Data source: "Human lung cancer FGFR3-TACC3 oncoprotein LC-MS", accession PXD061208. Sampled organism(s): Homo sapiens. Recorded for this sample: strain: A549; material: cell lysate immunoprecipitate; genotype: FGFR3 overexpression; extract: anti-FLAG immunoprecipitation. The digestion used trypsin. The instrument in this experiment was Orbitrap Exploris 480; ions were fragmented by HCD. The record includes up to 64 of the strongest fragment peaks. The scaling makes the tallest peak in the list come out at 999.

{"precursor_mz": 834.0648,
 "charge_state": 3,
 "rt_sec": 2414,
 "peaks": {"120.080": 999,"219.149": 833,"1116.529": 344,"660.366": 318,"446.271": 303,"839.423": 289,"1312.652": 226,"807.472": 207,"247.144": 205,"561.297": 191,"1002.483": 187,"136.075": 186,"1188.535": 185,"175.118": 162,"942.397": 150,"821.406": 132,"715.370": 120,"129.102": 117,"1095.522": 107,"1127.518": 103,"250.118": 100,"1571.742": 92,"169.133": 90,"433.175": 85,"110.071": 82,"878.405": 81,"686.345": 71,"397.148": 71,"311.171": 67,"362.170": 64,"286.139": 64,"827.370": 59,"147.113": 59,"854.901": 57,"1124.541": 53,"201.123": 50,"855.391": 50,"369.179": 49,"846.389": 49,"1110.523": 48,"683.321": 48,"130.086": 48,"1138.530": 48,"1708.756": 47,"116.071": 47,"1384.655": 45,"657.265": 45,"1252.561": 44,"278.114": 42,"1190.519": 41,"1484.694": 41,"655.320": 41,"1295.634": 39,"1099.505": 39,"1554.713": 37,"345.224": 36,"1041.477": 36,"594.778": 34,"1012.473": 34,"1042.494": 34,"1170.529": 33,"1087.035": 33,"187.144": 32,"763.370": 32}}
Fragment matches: no ion series assigned
Peptide call: unidentified
Neutral mass: 2499.173 Da